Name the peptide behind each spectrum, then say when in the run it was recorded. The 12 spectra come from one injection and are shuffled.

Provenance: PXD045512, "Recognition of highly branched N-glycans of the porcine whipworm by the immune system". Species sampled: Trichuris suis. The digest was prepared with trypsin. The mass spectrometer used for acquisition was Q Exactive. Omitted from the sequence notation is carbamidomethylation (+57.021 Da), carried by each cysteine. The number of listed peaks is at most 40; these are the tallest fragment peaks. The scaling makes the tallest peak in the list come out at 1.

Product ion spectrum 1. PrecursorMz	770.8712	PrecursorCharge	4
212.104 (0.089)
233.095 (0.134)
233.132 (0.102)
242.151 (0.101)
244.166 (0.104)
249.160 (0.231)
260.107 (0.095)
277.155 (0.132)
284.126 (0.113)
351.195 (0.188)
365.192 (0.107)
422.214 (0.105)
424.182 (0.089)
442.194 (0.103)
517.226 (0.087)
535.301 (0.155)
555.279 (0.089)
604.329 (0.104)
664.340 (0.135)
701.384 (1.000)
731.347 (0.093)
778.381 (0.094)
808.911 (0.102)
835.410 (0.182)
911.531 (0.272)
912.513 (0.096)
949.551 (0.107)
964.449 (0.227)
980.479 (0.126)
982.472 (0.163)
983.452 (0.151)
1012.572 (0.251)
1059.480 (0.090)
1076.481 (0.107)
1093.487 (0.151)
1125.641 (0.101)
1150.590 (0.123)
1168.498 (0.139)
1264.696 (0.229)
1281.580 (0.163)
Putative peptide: NLHGIENGEECWTFMHITPIPGESALK
Estimated probability: 0.99
Peak assignments:
m/z 604.33: y6
m/z 701.38: y7 +P
m/z 351.20: y7(2+)
m/z 911.53: y9 +PI
m/z 1012.57: y10 +T
m/z 1125.64: y11 +I
m/z 365.19: b3 +NLH
m/z 422.21: b4 +G
m/z 535.30: b5 +I
m/z 664.34: b6 +E
m/z 778.38: b7 +N
m/z 835.41: b8 +G
m/z 964.45: b9 +E
m/z 1093.49: b10 +E
m/z 1076.48: b10-NH3
m/z 284.13: int(PGE)
m/z 442.19: int(PGESA)
m/z 517.23: int(TFMH)
m/z 555.28: int(PGESAL)
tR = 35.8 min

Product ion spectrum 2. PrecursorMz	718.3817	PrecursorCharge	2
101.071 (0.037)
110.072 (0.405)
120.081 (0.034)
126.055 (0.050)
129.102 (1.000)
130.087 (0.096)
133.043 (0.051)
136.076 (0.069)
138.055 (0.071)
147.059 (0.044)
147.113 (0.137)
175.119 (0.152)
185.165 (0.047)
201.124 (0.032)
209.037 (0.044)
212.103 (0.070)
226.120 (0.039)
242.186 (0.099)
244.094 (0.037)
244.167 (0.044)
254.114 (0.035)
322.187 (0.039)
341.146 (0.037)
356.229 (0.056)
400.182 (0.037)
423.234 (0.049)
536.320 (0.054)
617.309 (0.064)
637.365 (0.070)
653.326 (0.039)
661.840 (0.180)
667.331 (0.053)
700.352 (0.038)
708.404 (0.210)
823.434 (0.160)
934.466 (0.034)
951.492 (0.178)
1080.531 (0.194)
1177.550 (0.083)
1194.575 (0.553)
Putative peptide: IKNEQDATLTFR
Estimated probability: 0.99
Peak assignments:
m/z 175.12: y1 +R
m/z 322.19: y2 +F
m/z 423.23: y3 +T
m/z 536.32: y4 +L
m/z 637.37: y5 +T
m/z 708.40: y6 +A
m/z 823.43: y7 +D
m/z 951.49: y8 +Q
m/z 1080.53: y9 +E
m/z 1194.58: y10 +N
m/z 661.84: y11(2+) +K
m/z 242.19: b2 +IK
m/z 356.23: b3 +N
m/z 934.47: y8-NH3
m/z 1177.55: y10-NH3
m/z 653.33: y11-NH3(2+)
m/z 244.09: int(NE)
m/z 101.07: immonium Q
m/z 120.08: immonium F
tR = 24.8 min

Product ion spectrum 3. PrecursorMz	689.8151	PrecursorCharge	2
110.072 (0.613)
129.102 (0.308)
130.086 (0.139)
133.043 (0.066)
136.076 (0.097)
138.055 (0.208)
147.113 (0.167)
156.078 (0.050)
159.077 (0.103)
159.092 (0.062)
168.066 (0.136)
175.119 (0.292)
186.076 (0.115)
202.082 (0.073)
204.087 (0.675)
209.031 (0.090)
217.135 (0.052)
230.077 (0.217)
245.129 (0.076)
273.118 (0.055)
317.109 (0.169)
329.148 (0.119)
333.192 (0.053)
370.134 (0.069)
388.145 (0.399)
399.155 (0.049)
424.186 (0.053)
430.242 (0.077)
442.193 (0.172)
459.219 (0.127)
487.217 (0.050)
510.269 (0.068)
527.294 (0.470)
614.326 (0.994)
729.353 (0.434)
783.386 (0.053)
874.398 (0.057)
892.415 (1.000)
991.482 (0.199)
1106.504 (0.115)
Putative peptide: ASNDVYDSPPSAR
Estimated probability: 0.99
Peak assignments:
m/z 175.12: y1 +R
m/z 333.19: y3 +SA
m/z 430.24: y4 +P
m/z 527.29: y5 +P
m/z 614.33: y6 +S
m/z 729.35: y7 +D
m/z 892.42: y8 +Y
m/z 991.48: y9 +V
m/z 1106.50: y10 +D
m/z 159.08: b2 +AS
m/z 273.12: b3 +N
m/z 388.15: b4 +D
m/z 487.22: b5 +V
m/z 510.27: y5-NH3
m/z 874.40: y8-H2O
m/z 370.13: b4-H2O
m/z 245.13: a3
m/z 459.22: a5
m/z 202.08: int(SN)
m/z 230.08: int(ND)
m/z 317.11: int(SND)
m/z 329.15: int(NDV)
m/z 136.08: immonium Y
tR = 22.6 min

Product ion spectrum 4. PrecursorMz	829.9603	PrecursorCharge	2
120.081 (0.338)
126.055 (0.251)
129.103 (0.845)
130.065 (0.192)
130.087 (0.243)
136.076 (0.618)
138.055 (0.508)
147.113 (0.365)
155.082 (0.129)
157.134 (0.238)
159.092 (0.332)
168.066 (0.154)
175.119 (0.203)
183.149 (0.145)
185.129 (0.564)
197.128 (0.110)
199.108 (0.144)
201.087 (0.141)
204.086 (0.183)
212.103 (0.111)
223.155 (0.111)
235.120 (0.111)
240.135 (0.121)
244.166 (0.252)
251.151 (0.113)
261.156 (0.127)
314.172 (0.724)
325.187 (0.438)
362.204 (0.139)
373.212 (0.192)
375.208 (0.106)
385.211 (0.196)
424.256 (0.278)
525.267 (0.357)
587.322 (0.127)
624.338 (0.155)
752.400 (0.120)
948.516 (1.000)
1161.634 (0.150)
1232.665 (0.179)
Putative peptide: IAELANVPVQVYTNK
Estimated probability: 0.99
Peak assignments:
m/z 147.11: y1 +K
m/z 261.16: y2 +N
m/z 362.20: y3 +T
m/z 525.27: y4 +Y
m/z 624.34: y5 +V
m/z 752.40: y6 +Q
m/z 948.52: y8 +PV
m/z 1161.63: y10 +NV
m/z 1232.67: y11 +A
m/z 185.13: b2 +IA
m/z 314.17: b3 +E
m/z 129.10: y1-H2O
m/z 130.09: y1-NH3
m/z 157.13: a2
m/z 197.13: int(VP)
m/z 201.09: int(AE)
m/z 325.19: int(PVQ)
m/z 385.21: int(AELA)
m/z 424.26: int(VPVQ)
m/z 587.32: int(PVQVY)
m/z 136.08: immonium Y
tR = 32.6 min

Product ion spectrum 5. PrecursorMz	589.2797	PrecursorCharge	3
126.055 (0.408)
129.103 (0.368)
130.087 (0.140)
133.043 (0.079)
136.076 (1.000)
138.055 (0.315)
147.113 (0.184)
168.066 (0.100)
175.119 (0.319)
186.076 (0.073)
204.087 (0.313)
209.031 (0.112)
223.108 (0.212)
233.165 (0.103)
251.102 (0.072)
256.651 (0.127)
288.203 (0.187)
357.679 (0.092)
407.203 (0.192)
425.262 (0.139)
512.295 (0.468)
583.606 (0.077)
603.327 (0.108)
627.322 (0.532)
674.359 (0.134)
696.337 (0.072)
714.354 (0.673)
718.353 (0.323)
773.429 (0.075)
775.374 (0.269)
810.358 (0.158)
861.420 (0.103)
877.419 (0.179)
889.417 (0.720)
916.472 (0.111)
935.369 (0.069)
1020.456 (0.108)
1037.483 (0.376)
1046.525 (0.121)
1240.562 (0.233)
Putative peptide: SYRPVDGNYSDSHLR
Estimated probability: 0.99
Peak assignments:
m/z 175.12: y1 +R
m/z 288.20: y2 +L
m/z 425.26: y3 +H
m/z 512.30: y4 +S
m/z 256.65: y4(2+)
m/z 627.32: y5 +D
m/z 714.35: y6 +S
m/z 357.68: y6(2+)
m/z 877.42: y7 +Y
m/z 251.10: b2 +SY
m/z 407.20: b3 +R
m/z 603.33: b5 +PV
m/z 718.35: b6 +D
m/z 775.37: b7 +G
m/z 889.42: b8 +N
m/z 696.34: y6-H2O
m/z 223.11: a2
m/z 861.42: a8
m/z 583.61: precursor-NH3(3+)
m/z 136.08: immonium Y
tR = 22.5 min

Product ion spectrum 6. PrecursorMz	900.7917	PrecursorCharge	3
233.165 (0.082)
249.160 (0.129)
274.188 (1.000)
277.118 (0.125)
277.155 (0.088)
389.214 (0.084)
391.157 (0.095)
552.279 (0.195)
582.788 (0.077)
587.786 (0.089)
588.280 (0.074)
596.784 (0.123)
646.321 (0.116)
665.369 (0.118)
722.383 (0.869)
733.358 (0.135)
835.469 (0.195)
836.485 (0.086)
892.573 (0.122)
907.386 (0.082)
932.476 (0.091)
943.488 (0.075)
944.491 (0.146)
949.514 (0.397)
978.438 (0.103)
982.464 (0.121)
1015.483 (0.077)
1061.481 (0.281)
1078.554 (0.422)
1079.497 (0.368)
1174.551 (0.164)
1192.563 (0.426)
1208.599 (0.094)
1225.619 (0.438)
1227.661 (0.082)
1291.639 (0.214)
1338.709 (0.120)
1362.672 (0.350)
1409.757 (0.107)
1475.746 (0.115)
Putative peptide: LYAYSGHDATLVALFENLGIYDVR
Estimated probability: 0.99
Peak assignments:
m/z 274.19: y2 +VR
m/z 389.21: y3 +D
m/z 552.28: y4 +Y
m/z 665.37: y5 +I
m/z 722.38: y6 +G
m/z 835.47: y7 +L
m/z 949.51: y8 +N
m/z 1078.55: y9 +E
m/z 1225.62: y10 +F
m/z 1338.71: y11 +L
m/z 1409.76: y12 +A
m/z 277.16: b2 +LY
m/z 907.39: b8
m/z 978.44: b9 +A
m/z 1192.56: b11 +TL
m/z 596.78: b11(2+)
m/z 1291.64: b12 +V
m/z 646.32: b12(2+)
m/z 1362.67: b13 +A
m/z 1475.75: b14 +L
m/z 932.48: y8-NH3
m/z 1208.60: y10-NH3
m/z 1061.48: b10-H2O
m/z 1174.55: b11-H2O
m/z 587.79: b11-H2O(2+)
m/z 249.16: a2
m/z 277.12: int(FE)
tR = 45.2 min

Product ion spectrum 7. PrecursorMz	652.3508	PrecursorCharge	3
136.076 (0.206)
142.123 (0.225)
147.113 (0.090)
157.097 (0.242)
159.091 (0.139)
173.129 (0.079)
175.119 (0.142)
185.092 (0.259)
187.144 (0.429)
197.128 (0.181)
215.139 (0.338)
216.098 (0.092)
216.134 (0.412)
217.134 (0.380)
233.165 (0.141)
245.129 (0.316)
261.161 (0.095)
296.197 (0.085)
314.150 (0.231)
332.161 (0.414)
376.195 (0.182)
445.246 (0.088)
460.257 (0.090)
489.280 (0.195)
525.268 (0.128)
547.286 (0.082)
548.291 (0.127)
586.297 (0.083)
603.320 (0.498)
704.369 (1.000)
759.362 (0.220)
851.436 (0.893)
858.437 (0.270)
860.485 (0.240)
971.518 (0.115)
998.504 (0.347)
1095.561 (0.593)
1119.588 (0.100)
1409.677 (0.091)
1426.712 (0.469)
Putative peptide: ITVSKPSFPFFTNLNSR
Estimated probability: 0.99
Peak assignments:
m/z 175.12: y1 +R
m/z 376.20: y3 +NS
m/z 489.28: y4 +L
m/z 603.32: y5 +N
m/z 704.37: y6 +T
m/z 851.44: y7 +F
m/z 998.50: y8 +F
m/z 1095.56: y9 +P
m/z 1426.71: y12 +PSF
m/z 215.14: b2 +IT
m/z 860.49: b8
m/z 586.30: y5-NH3
m/z 1409.68: y12-NH3
m/z 197.13: b2-H2O
m/z 296.20: b3-H2O
m/z 187.14: a2
m/z 216.10: int(TN)
m/z 216.13: int(SK)
m/z 217.13: int(FP-CO)
m/z 245.13: int(FP)
m/z 460.26: int(KPSF)
Looks chimeric with: SPFLVSFTNYK, charge 2, m/z 651.84; its peaks: y1 147.11, b2 185.09, b3 332.16, b4 445.25, y4 525.27, y6 759.36, y7 858.44, y8 971.52
tR = 35.0 min

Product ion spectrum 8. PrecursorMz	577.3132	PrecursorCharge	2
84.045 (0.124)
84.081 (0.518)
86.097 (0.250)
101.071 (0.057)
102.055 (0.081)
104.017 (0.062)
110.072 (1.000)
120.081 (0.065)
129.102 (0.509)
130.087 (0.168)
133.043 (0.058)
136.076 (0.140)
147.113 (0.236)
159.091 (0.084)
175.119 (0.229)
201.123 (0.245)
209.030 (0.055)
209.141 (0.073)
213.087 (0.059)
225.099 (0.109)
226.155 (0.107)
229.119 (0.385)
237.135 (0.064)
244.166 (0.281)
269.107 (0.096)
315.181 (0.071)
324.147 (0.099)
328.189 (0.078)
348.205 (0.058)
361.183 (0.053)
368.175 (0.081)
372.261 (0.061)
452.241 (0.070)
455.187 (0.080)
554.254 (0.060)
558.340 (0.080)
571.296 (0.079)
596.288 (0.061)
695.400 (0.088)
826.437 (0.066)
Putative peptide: VEVMHWKPK
Estimated probability: 0.99
Peak assignments:
m/z 147.11: y1 +K
m/z 244.17: y2 +P
m/z 372.26: y3 +K
m/z 558.34: y4 +W
m/z 695.40: y5 +H
m/z 348.21: y5(2+)
m/z 826.44: y6 +M
m/z 229.12: b2 +VE
m/z 328.19: b3 +V
m/z 596.29: b5 +MH
m/z 129.10: y1-H2O
m/z 130.09: y1-NH3
m/z 226.16: y2-H2O
m/z 201.12: a2
m/z 269.11: int(MH)
m/z 315.18: int(WK)
m/z 324.15: int(HW)
m/z 368.18: int(VMH)
m/z 452.24: int(HWK)
m/z 455.19: int(MHW)
m/z 554.25: int(VMHW)
m/z 84.05: immonium E-H2O
m/z 84.08: immonium K-NH3
m/z 102.06: immonium E
m/z 110.07: immonium H
m/z 159.09: immonium W
tR = 23.2 min

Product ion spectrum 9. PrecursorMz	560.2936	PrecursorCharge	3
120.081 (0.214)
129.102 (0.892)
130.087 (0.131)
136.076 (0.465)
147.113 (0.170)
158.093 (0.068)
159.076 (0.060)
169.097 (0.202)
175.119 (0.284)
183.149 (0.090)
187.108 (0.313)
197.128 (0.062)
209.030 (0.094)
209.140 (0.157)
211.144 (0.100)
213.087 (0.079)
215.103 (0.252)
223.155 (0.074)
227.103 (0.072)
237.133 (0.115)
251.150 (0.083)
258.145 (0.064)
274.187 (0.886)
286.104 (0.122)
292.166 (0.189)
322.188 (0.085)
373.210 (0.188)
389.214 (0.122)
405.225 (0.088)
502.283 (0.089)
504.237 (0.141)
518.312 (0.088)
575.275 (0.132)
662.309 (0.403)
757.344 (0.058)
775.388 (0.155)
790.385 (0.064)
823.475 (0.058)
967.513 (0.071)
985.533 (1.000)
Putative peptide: VDSTYKPLLSADDVR
Estimated probability: 0.99
Peak assignments:
m/z 175.12: y1 +R
m/z 274.19: y2 +V
m/z 389.21: y3 +D
m/z 504.24: y4 +D
m/z 575.28: y5 +A
m/z 662.31: y6 +S
m/z 775.39: y7 +L
m/z 985.53: y9 +PL
m/z 215.10: b2 +VD
m/z 158.09: y1-NH3
m/z 967.51: y9-H2O
m/z 187.11: a2
m/z 159.08: int(SA)
m/z 183.15: int(PL-CO)
m/z 211.14: int(PL)
m/z 292.17: int(YK)
m/z 136.08: immonium Y
tR = 28.8 min

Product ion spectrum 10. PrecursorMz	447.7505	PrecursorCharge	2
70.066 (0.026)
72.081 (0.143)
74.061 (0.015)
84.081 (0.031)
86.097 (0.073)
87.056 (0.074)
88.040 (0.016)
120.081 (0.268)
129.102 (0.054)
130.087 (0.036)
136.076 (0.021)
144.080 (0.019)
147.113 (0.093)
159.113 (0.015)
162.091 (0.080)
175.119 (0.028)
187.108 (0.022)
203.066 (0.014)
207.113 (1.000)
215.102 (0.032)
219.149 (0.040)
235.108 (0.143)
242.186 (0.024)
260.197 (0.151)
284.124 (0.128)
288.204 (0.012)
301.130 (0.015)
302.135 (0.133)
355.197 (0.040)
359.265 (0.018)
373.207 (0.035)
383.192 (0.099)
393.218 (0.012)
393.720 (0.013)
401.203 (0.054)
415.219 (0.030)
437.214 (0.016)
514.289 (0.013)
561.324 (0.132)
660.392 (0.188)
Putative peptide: SFVDSVIK
Estimated probability: 0.99
Peak assignments:
m/z 147.11: y1 +K
m/z 260.20: y2 +I
m/z 359.27: y3 +V
m/z 561.32: y5 +DS
m/z 660.39: y6 +V
m/z 235.11: b2 +SF
m/z 129.10: y1-H2O
m/z 130.09: y1-NH3
m/z 242.19: y2-H2O
m/z 207.11: a2
m/z 159.11: int(SV-CO)
m/z 187.11: int(SV)
m/z 203.07: int(DS)
m/z 215.10: int(VD)
m/z 284.12: int(VDS-H2O)
m/z 302.14: int(VDS)
m/z 401.20: int(VDSV)
m/z 415.22: int(DSVI)
m/z 72.08: immonium V
m/z 84.08: immonium K-NH3
m/z 86.10: immonium L/I
m/z 88.04: immonium D
m/z 120.08: immonium F
tR = 30.2 min

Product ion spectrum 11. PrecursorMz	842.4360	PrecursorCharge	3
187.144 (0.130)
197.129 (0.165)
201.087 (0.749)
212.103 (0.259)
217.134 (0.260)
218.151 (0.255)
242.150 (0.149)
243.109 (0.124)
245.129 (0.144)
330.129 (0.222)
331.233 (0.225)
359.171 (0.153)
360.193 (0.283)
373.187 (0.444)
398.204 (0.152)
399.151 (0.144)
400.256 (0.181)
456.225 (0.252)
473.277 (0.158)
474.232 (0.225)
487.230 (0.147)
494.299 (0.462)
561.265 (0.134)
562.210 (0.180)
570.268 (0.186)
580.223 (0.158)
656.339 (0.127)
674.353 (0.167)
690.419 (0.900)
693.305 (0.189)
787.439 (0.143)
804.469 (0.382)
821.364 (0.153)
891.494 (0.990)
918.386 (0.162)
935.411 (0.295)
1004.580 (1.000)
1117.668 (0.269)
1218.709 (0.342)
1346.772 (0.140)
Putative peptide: AEESYLQNPFQTLLSNPVYLAK
Estimated probability: 0.99
Peak assignments:
m/z 218.15: y2 +AK
m/z 331.23: y3 +L
m/z 494.30: y4 +Y
m/z 690.42: y6 +PV
m/z 804.47: y7 +N
m/z 891.49: y8 +S
m/z 1004.58: y9 +L
m/z 1117.67: y10 +L
m/z 1218.71: y11 +T
m/z 1346.77: y12 +Q
m/z 201.09: b2 +AE
m/z 330.13: b3 +E
m/z 580.22: b5 +SY
m/z 693.31: b6 +L
m/z 821.36: b7 +Q
m/z 935.41: b8 +N
m/z 787.44: y7-NH3
m/z 399.15: b4-H2O
m/z 562.21: b5-H2O
m/z 918.39: b8-NH3
m/z 197.13: int(PV)
m/z 212.10: int(NP)
m/z 217.13: int(PF-CO)
m/z 242.15: int(LQ)
m/z 243.11: int(QN)
m/z 245.13: int(PF)
m/z 359.17: int(NPF)
m/z 360.19: int(PVY)
m/z 373.19: int(PFQ)
m/z 398.20: int(SNPV)
m/z 473.28: int(PVYL)
m/z 474.23: int(PFQT)
m/z 487.23: int(QNPF)
tR = 44.8 min

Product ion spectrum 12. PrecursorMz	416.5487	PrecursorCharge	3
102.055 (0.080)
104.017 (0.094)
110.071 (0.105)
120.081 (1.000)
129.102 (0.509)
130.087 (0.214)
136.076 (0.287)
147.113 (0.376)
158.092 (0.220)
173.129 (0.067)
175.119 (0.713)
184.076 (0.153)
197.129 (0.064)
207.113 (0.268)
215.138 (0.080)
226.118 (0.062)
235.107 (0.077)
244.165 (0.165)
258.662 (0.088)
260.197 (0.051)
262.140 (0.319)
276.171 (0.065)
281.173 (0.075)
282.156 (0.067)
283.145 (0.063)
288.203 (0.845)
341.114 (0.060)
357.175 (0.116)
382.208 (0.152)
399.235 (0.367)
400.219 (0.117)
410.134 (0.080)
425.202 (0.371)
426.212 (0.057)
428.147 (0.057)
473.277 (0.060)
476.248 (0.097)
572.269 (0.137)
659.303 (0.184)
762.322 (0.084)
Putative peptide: FKEALSFYDK
Estimated probability: 0.99
Peak assignments:
m/z 147.11: y1 +K
m/z 262.14: y2 +D
m/z 425.20: y3 +Y
m/z 572.27: y4 +F
m/z 659.30: y5 +S
m/z 276.17: b2 +FK
m/z 476.25: b4 +EA
m/z 129.10: y1-H2O
m/z 130.09: y1-NH3
m/z 102.06: immonium E
m/z 120.08: immonium F
m/z 136.08: immonium Y
tR = 28.0 min